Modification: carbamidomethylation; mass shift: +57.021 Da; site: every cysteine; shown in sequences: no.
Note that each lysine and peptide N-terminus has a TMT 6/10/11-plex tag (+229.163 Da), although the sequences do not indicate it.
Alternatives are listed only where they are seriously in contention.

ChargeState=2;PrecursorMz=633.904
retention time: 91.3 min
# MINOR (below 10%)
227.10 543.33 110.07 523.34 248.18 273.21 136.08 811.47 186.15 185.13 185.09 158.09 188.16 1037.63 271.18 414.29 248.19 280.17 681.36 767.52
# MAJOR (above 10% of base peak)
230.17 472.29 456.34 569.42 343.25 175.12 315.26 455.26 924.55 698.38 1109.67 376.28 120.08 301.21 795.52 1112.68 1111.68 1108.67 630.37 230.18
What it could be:
1. ILLPEPSIR, probability 0.99
Modifications: only the fixed ones | Molecular formula: C56[13C]4H104N13[15N]O15 | Explained intensity: 68% | Bond coverage: 5 of 8 | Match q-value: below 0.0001 | Neutral mass: 1265.793 Da | Order not fixed by the main ion series: P4-E5, P6-I8
Identified fragments:
| m/z | ion |
|---|---|
| 175.12 | y1 |
| 472.29 | y4 |
| 698.38 | y6 |
| 811.47 | y7 |
| 924.55 | y8 |
| 343.25 | b1 |
| 456.34 | b2 |
| 569.42 | b3 |
| 795.52 | b5 |
| 158.09 | y1-NH3 |
| 271.18 | y2-NH3 |
| 455.26 | y4-NH3 |
| 681.36 | y6-NH3 |
| 315.26 | a1 |
| 767.52 | a5 |
| 185.09 | PS internal |
| 227.10 | PE internal |
| 230.17 | cleaved tag |

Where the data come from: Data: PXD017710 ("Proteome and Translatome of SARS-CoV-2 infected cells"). Sampled organism(s): Homo sapiens. Sample details: run type: fraction series; material: cells; fraction: 6. Enzymatic digestion was performed using trypsin. Instrument: Q Exactive HF (fragmentation by HCD).